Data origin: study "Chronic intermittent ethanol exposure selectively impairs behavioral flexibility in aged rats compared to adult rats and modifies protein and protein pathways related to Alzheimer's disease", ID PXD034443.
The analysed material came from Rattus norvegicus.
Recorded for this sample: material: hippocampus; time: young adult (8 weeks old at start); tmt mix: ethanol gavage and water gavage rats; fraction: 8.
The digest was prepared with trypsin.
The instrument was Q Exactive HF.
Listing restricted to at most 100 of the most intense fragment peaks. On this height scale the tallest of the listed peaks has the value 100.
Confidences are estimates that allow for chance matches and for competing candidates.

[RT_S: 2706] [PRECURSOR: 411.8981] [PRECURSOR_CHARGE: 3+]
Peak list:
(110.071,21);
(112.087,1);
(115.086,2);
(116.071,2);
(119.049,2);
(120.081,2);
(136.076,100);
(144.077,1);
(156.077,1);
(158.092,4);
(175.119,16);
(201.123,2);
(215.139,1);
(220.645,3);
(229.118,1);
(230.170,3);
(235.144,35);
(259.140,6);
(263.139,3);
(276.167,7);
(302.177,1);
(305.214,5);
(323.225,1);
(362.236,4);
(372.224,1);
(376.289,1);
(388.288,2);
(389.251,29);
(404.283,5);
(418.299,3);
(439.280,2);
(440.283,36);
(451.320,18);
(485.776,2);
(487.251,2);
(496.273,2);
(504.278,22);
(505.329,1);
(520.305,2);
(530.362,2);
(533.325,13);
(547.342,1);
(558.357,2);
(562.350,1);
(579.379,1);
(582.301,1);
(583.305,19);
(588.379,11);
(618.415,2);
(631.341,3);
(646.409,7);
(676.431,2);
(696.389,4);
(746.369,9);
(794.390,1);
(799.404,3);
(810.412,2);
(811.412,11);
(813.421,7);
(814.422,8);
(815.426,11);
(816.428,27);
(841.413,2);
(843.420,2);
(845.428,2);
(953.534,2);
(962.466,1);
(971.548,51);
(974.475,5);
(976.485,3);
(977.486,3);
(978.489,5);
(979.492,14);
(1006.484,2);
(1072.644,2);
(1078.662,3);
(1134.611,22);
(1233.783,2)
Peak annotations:
  175.119 y1
  276.167 y2
  389.251 y3
  504.278 y4
  404.283 b1
  158.092 y1-NH3
  259.140 y2-NH3
  372.224 y3-NH3
  487.251 y4-NH3
  376.289 a1
  112.087 immonium R-NH3
  136.076 immonium Y
  305.214 cleaved tag
Proposed peptide: (tmtpro)-VYYDLTR
How sure: good
Lower-ranked matches: none close
Modifications: a TMTpro tag on the N-terminus; Calculated monoisotopic mass: 1232.6726 Da; Error: -0.1 ppm; Matched intensity: 32%; Bonds covered: 5 of 6; Precursor neutral mass: 1232.672 Da; Stretches of unproven order: none